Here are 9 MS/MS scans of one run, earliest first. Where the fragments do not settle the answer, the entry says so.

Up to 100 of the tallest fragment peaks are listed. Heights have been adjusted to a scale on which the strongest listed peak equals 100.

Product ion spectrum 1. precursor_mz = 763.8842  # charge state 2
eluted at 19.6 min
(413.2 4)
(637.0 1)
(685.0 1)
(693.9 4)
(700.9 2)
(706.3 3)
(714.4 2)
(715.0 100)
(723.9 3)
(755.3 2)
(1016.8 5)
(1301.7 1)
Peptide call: (tmt)-NS(ph)PEK(tmt)EER - uncertain, 60%; or anything else - uncertain, 40%
Assignments:
413.2 b(2)-H3PO4
715.0 precursor-H3PO4²⁺
1016.8 y(6)

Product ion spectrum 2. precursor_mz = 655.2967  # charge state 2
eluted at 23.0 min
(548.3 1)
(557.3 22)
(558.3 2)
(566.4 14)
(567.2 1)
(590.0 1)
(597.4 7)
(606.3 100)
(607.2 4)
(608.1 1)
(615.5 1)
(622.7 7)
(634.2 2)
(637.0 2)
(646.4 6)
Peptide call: (tmt)-S(ph)RS(ph)LSGTGR - outside chance, 20%; or (tmt)-S(ph)RSLS(ph)GTGR - outside chance, 10%; or (tmt)-SRS(ph)LS(ph)GTGR - outside chance, 10%; or (tmt)-SRSLS(ph)GT(ph)GR - outside chance, 10%; or anything else - uncertain, 50%
Assignments (best match):
606.3 precursor-H3PO4²⁺
646.4 precursor-H2O²⁺

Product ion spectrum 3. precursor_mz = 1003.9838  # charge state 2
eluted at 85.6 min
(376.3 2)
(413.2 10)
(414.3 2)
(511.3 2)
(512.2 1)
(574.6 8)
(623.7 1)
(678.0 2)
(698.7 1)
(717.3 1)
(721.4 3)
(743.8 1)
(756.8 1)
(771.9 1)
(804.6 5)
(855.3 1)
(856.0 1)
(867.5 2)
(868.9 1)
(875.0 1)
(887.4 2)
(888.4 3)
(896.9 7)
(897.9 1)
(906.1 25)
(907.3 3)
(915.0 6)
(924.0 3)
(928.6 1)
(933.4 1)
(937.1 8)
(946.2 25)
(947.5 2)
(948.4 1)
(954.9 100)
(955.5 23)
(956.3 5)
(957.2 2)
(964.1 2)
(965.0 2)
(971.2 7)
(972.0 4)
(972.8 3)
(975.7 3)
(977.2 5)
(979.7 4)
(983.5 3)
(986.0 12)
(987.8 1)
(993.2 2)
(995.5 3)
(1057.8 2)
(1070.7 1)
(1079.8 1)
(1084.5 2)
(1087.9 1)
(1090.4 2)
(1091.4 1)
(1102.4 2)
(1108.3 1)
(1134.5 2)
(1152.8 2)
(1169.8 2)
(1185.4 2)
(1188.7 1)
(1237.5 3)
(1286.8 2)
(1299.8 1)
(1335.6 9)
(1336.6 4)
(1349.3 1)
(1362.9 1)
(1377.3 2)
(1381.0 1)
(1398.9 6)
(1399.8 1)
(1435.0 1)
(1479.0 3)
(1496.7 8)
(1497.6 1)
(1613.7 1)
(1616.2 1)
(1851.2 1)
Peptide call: (tmt)-GGS(ph)PLTTTQGGS(ph)PTK(tmt) - secure, 99%
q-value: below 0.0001; Protein: Catenin delta-2 (Ctnnd2, O35927); Position in protein: 262-276; Residues whose order the peaks leave open: G1-S3, P4-L5, G10-S12, P13-T14
Assignments:
376.3 y(1)
413.2 b(3)-H3PO4
414.3 b(3)-H3PO4 M+1
511.3 b(3)
574.6 y(3)
721.4 b(5)
804.6 b(6)-H2O
954.9 precursor-H3PO4²⁺
983.5 y(7)
1152.8 b(9)
1188.7 y(10)-H3PO4
1335.6 b(12)-H3PO4
1336.6 b(12)-H3PO4 M+1
1398.9 y(12)-H3PO4
1479.0 y(12)-H2O
1496.7 y(12)
1497.6 y(12) M+1

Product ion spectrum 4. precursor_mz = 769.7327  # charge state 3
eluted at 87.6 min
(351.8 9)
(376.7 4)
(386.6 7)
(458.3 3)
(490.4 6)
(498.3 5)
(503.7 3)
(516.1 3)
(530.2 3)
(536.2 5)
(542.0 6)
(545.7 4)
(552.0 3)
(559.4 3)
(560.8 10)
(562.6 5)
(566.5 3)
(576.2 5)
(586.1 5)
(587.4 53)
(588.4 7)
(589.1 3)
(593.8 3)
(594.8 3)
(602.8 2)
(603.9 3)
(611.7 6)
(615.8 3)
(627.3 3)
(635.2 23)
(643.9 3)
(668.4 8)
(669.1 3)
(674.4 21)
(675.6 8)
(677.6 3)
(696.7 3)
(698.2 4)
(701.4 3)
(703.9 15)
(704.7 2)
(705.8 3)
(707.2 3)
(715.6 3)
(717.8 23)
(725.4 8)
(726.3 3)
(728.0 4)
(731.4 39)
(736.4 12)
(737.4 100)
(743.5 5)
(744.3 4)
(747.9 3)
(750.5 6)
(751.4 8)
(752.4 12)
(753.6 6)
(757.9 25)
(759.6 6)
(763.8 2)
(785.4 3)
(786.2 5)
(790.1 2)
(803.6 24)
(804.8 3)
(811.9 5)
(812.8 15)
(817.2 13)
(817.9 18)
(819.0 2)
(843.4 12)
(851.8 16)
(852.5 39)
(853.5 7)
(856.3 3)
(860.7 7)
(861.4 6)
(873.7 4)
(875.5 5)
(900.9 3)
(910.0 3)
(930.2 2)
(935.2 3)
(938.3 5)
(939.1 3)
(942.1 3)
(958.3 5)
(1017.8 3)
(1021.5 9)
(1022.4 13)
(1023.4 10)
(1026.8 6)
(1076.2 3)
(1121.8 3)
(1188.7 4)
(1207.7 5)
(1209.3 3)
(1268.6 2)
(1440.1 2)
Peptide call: (tmt)-K(tmt)DS(ph)GSSSVFAESPGGK(tmt) - uncertain, 40%; or (tmt)-K(tmt)DSGS(ph)SSVFAESPGGK(tmt) - uncertain, 40%; or (tmt)-K(tmt)DSGSS(ph)SVFAESPGGK(tmt) - outside chance, 15%
Protein: SRC kinase signaling inhibitor 1 (Srcin1, Q9QWI6); Position in protein: 577-592
Assignments (best match):
351.8 b(2)²⁺
458.3 b(5)-H3PO4²⁺
490.4 y(3)
559.4 a(1)
560.8 y(9)²⁺
587.4 y(4) or b(1)
635.2 b(8)-H2O²⁺ or b(8)-NH3²⁺
668.4 b(9)-H3PO4²⁺
674.4 y(5)
703.9 b(10)-H3PO4²⁺
717.8 b(9)²⁺
737.4 precursor-H3PO4³⁺
803.6 y(14)²⁺ or y(6)
817.2 b(11)²⁺
851.8 b(12)-H2O²⁺ or y(15)-H2O²⁺
1021.5 y(8)
1188.7 b(8)-H3PO4
1207.7 y(10)

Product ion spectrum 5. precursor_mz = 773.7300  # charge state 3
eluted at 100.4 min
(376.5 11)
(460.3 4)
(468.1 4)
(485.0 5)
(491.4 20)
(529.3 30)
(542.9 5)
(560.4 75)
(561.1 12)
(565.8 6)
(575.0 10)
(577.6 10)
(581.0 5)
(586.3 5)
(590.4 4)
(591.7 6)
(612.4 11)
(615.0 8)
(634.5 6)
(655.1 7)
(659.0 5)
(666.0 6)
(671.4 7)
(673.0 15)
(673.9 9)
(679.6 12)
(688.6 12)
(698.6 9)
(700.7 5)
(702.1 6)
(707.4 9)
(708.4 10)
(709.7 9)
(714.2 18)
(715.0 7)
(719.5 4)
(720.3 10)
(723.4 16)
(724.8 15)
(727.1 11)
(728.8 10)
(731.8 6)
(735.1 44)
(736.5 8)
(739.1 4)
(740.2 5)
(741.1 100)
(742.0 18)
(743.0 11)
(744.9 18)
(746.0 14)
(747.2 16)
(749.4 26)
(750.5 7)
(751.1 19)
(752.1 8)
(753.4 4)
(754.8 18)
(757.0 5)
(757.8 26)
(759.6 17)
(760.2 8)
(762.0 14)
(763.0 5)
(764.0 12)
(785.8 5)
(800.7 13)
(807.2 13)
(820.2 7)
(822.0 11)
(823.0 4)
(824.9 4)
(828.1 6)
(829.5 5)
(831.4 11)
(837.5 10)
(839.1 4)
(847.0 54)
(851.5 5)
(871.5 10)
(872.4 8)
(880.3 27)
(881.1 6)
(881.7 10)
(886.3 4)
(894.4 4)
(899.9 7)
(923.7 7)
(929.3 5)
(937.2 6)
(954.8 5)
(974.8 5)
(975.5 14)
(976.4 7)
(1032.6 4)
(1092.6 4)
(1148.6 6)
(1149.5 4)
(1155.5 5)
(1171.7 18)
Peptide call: (tmt)-ETS(ph)PISSHPVTWQPSK(tmt) - probable, 95%
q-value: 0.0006; Protein: Regulating synaptic membrane exocytosis protein 1 (Rims1, Q99NE5); Position in protein: 411-426; Residues whose order the peaks leave open: E1-T2, P4-I5, S7-H8, P9-V10, P14-S15
Assignments:
376.5 y(1)
460.3 b(2)
529.3 b(3)-H3PO4
560.4 y(3)
575.0 b(8)²⁺
673.0 b(10)²⁺
688.6 y(4)
698.6 y(10)²⁺
723.4 b(11)²⁺
741.1 precursor-H3PO4³⁺
831.4 b(13)-H3PO4²⁺
837.5 b(5)
847.0 y(13)²⁺
880.3 b(13)²⁺ or b(14)-H3PO4²⁺
881.7 y(14)-H3PO4²⁺
923.7 b(15)-H3PO4²⁺
975.5 y(6)
976.4 y(6) M+1
1148.6 b(8)
1149.5 b(8) M+1
1171.7 y(8)

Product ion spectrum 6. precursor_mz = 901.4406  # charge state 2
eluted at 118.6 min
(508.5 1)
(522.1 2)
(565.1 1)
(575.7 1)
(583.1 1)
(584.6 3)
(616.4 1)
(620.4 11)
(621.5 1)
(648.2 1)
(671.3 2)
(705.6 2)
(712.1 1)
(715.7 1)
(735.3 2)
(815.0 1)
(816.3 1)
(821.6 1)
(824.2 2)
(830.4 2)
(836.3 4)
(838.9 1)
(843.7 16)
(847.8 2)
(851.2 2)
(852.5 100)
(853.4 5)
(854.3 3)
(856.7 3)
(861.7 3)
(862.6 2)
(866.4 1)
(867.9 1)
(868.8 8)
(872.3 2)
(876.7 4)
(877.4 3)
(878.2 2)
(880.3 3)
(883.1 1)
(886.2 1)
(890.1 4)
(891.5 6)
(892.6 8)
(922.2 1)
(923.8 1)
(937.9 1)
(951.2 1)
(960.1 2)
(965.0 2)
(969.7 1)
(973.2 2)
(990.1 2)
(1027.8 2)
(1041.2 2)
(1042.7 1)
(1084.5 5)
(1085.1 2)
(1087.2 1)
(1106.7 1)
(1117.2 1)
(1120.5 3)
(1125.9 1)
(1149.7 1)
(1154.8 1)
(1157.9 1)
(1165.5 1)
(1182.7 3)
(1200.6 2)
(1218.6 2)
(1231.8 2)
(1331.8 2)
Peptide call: (tmt)-QILSQS(ph)TDSLNMR - favoured, 70%; or (tmt)-QILS(ph)QSTDSLNMR - outside chance, 25%
Protein: Rho guanine nucleotide exchange factor 2 (Arhgef2, Q60875); Position in protein: 169-181
Assignments (best match):
584.6 b(3)
620.4 y(5)
621.5 y(5) M+1
836.3 y(7)
852.5 precursor-H3PO4²⁺
868.8 b(6)-H3PO4
892.6 precursor-H2O²⁺
1084.5 b(8)-H3PO4
1120.5 y(10)-H3PO4
1182.7 b(8)

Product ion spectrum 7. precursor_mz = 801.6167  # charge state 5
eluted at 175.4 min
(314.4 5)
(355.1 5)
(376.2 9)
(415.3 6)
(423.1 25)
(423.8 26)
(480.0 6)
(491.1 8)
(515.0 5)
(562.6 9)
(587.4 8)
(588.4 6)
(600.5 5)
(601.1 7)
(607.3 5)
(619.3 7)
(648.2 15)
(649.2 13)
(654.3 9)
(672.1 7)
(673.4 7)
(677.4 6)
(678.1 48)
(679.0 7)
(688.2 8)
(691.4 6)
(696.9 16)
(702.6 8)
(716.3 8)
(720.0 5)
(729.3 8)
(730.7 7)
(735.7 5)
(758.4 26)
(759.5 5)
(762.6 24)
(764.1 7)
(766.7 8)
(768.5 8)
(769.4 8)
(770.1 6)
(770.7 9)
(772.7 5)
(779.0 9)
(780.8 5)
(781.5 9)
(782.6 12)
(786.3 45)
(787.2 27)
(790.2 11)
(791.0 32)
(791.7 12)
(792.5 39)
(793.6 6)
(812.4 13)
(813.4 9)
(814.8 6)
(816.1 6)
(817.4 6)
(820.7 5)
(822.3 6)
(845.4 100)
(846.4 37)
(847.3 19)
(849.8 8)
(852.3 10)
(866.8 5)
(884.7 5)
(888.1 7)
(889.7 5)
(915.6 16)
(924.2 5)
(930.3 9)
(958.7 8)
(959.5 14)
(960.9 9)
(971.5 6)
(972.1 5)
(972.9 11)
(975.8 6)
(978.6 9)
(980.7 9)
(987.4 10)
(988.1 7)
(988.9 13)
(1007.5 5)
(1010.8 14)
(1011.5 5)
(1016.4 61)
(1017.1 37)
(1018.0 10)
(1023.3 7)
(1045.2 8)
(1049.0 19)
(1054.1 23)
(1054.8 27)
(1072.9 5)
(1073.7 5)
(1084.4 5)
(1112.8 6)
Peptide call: (tmt)-VPLSRSPQAQDTLGS(ph)LAGGQTGC(cam)TIQLLPEQDK(tmt) - uncertain, 40%; or (tmt)-VPLSRSPQAQDTLGSLAGGQTGC(cam)T(ph)IQLLPEQDK(tmt) - outside chance, 15%; or (tmt)-VPLSRSPQAQDTLGSLAGGQT(ph)GC(cam)TIQLLPEQDK(tmt) - outside chance, 10%; or (tmt)-VPLSRS(ph)PQAQDTLGSLAGGQTGC(cam)TIQLLPEQDK(tmt) - outside chance, 10%; or anything else - outside chance, 25%
Assignments (best match):
376.2 y(1)
619.3 y(3)
782.6 b(5)
845.4 y(5)
846.4 y(5) M+1
958.7 y(6)
980.7 b(16)²⁺
987.4 y(16)²⁺
1016.4 b(17)²⁺

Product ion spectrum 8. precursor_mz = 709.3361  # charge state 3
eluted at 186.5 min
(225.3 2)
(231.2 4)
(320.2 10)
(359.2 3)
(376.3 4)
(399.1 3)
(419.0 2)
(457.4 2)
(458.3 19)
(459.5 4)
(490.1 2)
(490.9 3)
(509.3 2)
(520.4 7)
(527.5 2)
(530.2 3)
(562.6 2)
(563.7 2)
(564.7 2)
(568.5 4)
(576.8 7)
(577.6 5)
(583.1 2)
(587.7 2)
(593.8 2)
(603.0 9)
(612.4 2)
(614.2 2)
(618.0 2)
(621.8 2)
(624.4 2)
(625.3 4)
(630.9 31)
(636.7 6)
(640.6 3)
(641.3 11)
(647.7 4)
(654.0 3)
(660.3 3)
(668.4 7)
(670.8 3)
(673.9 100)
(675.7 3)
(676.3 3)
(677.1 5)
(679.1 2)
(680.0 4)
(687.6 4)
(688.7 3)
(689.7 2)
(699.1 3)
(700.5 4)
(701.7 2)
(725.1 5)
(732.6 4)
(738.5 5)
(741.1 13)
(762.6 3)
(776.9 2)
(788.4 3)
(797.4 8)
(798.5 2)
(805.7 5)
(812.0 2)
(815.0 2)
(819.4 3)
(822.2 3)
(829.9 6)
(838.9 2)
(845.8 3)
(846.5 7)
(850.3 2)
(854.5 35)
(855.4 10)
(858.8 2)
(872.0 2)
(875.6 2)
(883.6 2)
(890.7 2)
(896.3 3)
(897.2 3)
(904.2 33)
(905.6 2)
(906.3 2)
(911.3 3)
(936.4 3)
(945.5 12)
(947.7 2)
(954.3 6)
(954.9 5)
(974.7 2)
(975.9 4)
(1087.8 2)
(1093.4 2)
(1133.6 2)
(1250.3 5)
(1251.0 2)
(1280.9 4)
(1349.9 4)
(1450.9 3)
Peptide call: (tmt)-EVPLENQLQS(ph)MEVTEA - probable, 90%
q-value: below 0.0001; Protein: Serine--tRNA ligase, cytoplasmic (Sars1, P26638); Position in protein: 497-512; Residues whose order the peaks leave open: P3-L4, N6-L8, S10-E12, T14-A16
Assignments:
320.2 y(3)
359.2 b(1)
458.3 b(2)
459.5 b(2) M+1
576.8 b(8)²⁺
641.3 b(9)²⁺
668.4 b(4)
741.1 b(11)-H3PO4²⁺
797.4 b(5)
798.5 b(5) M+1
854.5 b(12)²⁺
904.2 b(13)²⁺
945.5 b(14)-H2O²⁺
1280.9 b(9)
1349.9 b(10)-H3PO4

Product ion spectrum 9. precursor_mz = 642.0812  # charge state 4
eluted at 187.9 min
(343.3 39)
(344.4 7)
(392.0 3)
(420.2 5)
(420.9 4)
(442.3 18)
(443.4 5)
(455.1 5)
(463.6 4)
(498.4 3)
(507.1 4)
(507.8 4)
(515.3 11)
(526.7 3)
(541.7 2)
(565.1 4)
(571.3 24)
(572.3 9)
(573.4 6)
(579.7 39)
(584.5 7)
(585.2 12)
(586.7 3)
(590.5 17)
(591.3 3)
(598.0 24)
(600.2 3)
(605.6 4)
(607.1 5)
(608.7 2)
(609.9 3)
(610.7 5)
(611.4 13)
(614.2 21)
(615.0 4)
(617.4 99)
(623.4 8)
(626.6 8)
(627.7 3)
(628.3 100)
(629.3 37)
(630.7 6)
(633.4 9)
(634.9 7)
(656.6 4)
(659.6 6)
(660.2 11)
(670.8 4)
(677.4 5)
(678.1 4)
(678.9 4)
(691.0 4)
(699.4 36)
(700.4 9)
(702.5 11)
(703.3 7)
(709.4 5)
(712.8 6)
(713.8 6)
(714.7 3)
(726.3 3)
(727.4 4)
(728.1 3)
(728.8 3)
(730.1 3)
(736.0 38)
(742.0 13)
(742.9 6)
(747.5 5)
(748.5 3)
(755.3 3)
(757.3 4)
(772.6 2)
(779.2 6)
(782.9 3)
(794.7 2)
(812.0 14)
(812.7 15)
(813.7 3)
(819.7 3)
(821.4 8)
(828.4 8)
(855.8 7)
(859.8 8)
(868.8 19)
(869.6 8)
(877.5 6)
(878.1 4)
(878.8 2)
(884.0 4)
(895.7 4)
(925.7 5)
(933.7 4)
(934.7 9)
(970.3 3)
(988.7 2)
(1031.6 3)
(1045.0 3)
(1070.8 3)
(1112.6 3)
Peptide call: (tmt)-TALPTS(ph)GSSTGELELLAGEVPAR - uncertain, 55%; or (tmt)-TALPT(ph)SGSSTGELELLAGEVPAR - outside chance, 20%; or (tmt)-TALPTSGS(ph)STGELELLAGEVPAR - outside chance, 10%; or (tmt)-TALPTSGSS(ph)TGELELLAGEVPAR - outside chance, 10%
Protein: Epsin-1 (Epn1, Q80VP1); Position in protein: 411-433
Assignments (best match):
343.3 y(3)
442.3 y(4)
443.4 y(4) M+1
515.3 b(3)
571.3 y(5)
572.3 y(5) M+1
611.4 y(6)-NH3
617.4 precursor-H3PO4⁴⁺
628.3 y(6)
629.3 y(6) M+1
677.4 y(13)²⁺
699.4 y(7)
700.4 y(7) M+1
812.0 b(14)-H2O²⁺

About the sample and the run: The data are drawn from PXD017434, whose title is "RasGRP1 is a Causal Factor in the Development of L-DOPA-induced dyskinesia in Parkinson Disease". Taxonomy: Mus musculus. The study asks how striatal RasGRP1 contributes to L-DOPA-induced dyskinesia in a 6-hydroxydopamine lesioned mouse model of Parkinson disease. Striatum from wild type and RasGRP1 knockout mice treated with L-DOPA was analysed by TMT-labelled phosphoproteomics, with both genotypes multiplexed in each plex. Striatum lysed in RIPA, acetone precipitated, reduced/alkylated, trypsin digested, TMT labelled and pooled; phosphopeptides enriched with Fe-NTA; nanoLC on PepMap C18 (240 min gradient), Orbitrap Fusion SPS-MS3. The sample: material: striatum; treatment: L-DOPA; extract: phosphopeptide enrichment (Fe-NTA). Proteins were proteolysed with trypsin. Fragmentation: CID; instrument: Orbitrap Fusion. MS2 resolution: low (0.5 m/z tolerance).